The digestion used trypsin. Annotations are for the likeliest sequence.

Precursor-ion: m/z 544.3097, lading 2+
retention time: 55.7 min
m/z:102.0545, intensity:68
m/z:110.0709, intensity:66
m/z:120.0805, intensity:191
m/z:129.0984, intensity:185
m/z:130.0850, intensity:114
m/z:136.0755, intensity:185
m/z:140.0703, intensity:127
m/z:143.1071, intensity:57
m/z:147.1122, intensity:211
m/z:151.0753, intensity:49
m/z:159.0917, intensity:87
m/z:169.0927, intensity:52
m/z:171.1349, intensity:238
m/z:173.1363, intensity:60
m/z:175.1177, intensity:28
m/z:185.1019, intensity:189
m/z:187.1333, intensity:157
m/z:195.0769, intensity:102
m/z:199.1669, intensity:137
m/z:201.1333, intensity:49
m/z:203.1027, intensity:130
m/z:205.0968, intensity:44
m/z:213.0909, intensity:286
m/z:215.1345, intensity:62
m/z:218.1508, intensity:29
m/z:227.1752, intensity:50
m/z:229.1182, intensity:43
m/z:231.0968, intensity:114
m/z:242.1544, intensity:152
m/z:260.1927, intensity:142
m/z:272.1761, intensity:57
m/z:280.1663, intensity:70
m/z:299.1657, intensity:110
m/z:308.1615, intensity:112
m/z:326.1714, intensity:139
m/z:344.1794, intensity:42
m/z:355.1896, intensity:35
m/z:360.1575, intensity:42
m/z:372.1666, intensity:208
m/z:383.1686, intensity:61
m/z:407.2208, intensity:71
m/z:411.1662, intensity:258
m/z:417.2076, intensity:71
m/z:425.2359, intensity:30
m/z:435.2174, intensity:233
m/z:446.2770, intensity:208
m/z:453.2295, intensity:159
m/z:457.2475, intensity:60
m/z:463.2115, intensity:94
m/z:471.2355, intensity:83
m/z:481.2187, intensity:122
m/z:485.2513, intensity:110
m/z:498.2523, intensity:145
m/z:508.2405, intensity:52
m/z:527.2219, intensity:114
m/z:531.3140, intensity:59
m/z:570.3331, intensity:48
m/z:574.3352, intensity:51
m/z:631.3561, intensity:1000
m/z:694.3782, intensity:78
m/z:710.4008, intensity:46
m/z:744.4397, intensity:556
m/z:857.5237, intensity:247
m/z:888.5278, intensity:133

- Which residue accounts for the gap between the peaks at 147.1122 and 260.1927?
  That is a gap of 113.0805, so it matches leucine or isoleucine (L/I) (residue mass 113.0841).

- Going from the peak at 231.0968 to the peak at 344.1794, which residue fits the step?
  The peaks are 113.0826 apart, matching leucine or isoleucine (L/I) with residue mass 113.0841.

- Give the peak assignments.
  147.11 (y1 +K), 260.19 (y2 +L), 446.28 (y3 +W), 574.34 (y4 +Q), 631.36 (y5 +G), 744.44 (y6 +L), 857.52 (y7 +L), 231.10 (b2 +ET), 344.18 (b3 +L), 130.09 (y1-17), 213.09 (b2-18), 326.17 (b3-18), 102.05 (a1), 203.10 (a2), 227.18 (internal LL), 372.17 (internal GQW), 485.25 (internal LGQW), 159.09 (immonium W)

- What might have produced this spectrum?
  ETLLGQWLK
Chance of being right: 0.99

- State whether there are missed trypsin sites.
  Missed cleavages: none.

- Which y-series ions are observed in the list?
  y1, y2, y3, y4, y5, y6 and y7.

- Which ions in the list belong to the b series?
  b2 and b3.

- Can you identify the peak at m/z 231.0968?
  m/z 231.0968 corresponds to b2, i.e. the first 2 residues (ET), charge 1+.